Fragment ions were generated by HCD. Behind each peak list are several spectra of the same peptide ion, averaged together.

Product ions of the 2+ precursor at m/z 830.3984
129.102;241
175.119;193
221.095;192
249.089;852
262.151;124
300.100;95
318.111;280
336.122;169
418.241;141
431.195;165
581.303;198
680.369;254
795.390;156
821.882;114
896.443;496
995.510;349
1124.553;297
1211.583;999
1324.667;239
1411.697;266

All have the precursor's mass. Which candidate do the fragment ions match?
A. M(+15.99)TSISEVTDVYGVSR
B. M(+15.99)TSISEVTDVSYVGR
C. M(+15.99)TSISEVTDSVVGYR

A, i.e. M(+15.99)TSISEVTDVYGVSR.

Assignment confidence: 99%
Peak annotations: 175.119 y(1), 221.095 a(2), 249.089 b(2), 262.151 y(2), 318.111 b(3)-H2O, 336.122 b(3), 418.241 y(4), 431.195 b(4)-H2O, 581.303 y(5), 680.369 y(6), 795.390 y(7), 821.882 p-NH3++, 896.443 y(8), 995.510 y(9), 1124.553 y(10), 1211.583 y(11), 1324.667 y(12), 1411.697 y(13)